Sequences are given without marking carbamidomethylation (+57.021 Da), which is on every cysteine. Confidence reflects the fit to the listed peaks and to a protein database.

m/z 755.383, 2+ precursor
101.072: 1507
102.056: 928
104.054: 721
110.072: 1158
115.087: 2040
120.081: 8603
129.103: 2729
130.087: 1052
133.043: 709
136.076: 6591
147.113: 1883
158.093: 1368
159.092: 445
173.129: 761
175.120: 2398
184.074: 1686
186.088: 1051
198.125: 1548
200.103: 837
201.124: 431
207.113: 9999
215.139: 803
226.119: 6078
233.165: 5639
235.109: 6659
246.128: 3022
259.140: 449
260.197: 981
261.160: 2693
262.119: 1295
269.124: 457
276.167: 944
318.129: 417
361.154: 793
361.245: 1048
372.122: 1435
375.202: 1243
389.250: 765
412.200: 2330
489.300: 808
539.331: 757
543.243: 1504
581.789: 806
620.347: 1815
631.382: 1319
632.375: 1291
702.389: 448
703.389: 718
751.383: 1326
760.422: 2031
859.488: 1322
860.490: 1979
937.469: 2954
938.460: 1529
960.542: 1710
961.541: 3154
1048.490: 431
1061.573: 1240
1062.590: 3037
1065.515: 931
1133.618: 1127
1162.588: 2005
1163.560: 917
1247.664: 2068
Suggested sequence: AYIPQWMMQTLK
Probability correct: 99%
Alternative assignments: none close
Theoretical neutral mass: 1508.7520 Da | Explained intensity: 40% | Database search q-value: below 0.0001 | Order taken from the database: A1-Y2
Peak assignments:
101.072: 1507 "immonium Q"
102.056: 928 "n/a"
104.054: 721 "immonium M"
110.072: 1158 "n/a"
115.087: 2040 "n/a"
120.081: 8603 "n/a"
129.103: 2729 "y1-H2O"
130.087: 1052 "y1-NH3"
133.043: 709 "n/a"
136.076: 6591 "immonium Y"
147.113: 1883 "y1"
158.093: 1368 "n/a"
159.092: 445 "immonium W"
173.129: 761 "n/a"
175.120: 2398 "n/a"
184.074: 1686 "n/a"
186.088: 1051 "n/a"
198.125: 1548 "n/a"
200.103: 837 "n/a"
201.124: 431 "n/a"
207.113: 9999 "a2"
215.139: 803 "n/a"
226.119: 6078 "n/a"
233.165: 5639 "n/a"
235.109: 6659 "b2"
246.128: 3022 "n/a"
259.140: 449 "n/a"
260.197: 981 "y2"
261.160: 2693 "n/a"
262.119: 1295 "n/a"
269.124: 457 "n/a"
276.167: 944 "n/a"
318.129: 417 "n/a"
361.154: 793 "int MQT"
361.245: 1048 "y3"
372.122: 1435 "n/a"
375.202: 1243 "n/a"
389.250: 765 "n/a"
412.200: 2330 "int PQW"
489.300: 808 "y4"
539.331: 757 "n/a"
543.243: 1504 "int PQWM"
581.789: 806 "y9++"
620.347: 1815 "y5"
631.382: 1319 "n/a"
632.375: 1291 "n/a"
702.389: 448 "n/a"
703.389: 718 "n/a"
751.383: 1326 "y6"
760.422: 2031 "n/a"
859.488: 1322 "n/a"
860.490: 1979 "n/a"
937.469: 2954 "y7"
938.460: 1529 "n/a"
960.542: 1710 "n/a"
961.541: 3154 "n/a"
1048.490: 431 "y8-NH3"
1061.573: 1240 "n/a"
1062.590: 3037 "n/a"
1065.515: 931 "y8"
1133.618: 1127 "n/a"
1162.588: 2005 "y9"
1163.560: 917 "n/a"
1247.664: 2068 "n/a"

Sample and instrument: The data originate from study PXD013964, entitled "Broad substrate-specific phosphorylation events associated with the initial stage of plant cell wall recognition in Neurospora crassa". In terms of species, the sample is from Neurospora crassa. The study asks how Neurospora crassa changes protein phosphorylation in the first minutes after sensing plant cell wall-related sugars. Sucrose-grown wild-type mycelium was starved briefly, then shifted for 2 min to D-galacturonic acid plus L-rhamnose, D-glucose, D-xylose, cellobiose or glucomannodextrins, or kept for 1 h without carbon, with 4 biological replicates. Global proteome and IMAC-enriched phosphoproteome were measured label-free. Experimental condition: strain: FGSC 2489; genotype: wild type; medium: Vogel's salts, pre-grown on 2% sucrose; treatment: cellobiose; dose: 0.5%; time: 2 minute. Peptides were generated by digestion with trypsin. Mass spectrometer used: Q Exactive.